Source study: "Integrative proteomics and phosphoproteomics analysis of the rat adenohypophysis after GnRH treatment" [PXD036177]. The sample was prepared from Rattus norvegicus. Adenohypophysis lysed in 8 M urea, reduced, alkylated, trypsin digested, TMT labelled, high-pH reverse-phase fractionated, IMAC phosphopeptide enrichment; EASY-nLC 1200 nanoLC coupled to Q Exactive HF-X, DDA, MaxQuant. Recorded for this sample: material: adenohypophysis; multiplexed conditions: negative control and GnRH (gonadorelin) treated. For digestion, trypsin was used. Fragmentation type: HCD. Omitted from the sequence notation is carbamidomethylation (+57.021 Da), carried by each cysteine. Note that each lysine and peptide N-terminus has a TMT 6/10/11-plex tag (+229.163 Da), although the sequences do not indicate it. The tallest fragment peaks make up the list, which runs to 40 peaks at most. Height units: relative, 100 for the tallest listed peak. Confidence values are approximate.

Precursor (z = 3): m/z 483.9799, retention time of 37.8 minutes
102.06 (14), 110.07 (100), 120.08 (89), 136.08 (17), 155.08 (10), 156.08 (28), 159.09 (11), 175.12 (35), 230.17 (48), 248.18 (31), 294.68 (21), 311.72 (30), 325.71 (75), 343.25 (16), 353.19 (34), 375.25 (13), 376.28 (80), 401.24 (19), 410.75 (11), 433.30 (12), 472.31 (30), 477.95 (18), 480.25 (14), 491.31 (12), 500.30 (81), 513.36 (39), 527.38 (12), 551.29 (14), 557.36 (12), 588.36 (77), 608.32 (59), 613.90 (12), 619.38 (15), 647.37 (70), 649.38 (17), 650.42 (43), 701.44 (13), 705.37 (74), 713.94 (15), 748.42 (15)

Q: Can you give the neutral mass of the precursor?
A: 1448.918 Da; that is (m/z − 1.00728) times 3.

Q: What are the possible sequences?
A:
1) IIGHVLPDK (prob. 99%)

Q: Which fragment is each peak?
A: y1 at 376.28, y2 at 491.31, y3 at 588.36, y3++ at 294.68, y4 at 701.44, b1 at 343.25, b3 at 513.36, b4 at 650.42, b4++ at 325.71, b5++ at 375.25, immonium H at 110.07, intact tag at 230.17

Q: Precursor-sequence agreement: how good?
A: The theoretical m/z is 483.9780, which gives an error of +4.0 ppm.

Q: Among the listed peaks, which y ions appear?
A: y1, y2, y3 and y4.